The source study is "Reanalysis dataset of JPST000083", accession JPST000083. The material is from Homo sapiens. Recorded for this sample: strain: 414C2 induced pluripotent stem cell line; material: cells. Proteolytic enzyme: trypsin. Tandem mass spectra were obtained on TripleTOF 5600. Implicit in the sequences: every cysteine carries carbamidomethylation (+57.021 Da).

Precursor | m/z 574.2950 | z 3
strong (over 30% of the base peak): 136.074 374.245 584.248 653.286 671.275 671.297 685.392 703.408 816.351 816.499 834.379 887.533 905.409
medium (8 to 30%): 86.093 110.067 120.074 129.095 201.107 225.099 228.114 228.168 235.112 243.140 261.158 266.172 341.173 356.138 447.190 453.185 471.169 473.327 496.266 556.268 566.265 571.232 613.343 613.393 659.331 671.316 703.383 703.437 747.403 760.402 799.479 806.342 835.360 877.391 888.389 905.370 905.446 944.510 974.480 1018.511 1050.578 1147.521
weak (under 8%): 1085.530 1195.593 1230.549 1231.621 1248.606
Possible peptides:
* HSMDLSYALETVLNK [99%]
Theoretical neutral mass: 1719.8502 Da; Error: +7.5 ppm; Explained intensity: 51%; Bond coverage: 11 of 14; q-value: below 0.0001; Taxon: Homo sapiens; Observed mass: 1719.863 Da
Identified fragments: 136.07 (imm. Y), 225.10 (b2+), 261.16 (y2+), 356.14 (b3+), 374.25 (y3+), 447.19 (SMDL internal), 471.17 (b4+), 584.25 (b5+), 653.29 (b6-H2O+), 671.28 (b6+), 685.39 (y6-H2O+), 703.41 (y6+), 816.35 (b7-H2O+), 816.50 (y7+), 877.39 (a8+), 887.53 (y8+), 905.37 (b8+), 1050.58 (y9+), 1147.52 (b10+), 1230.55 (b11-H2O+)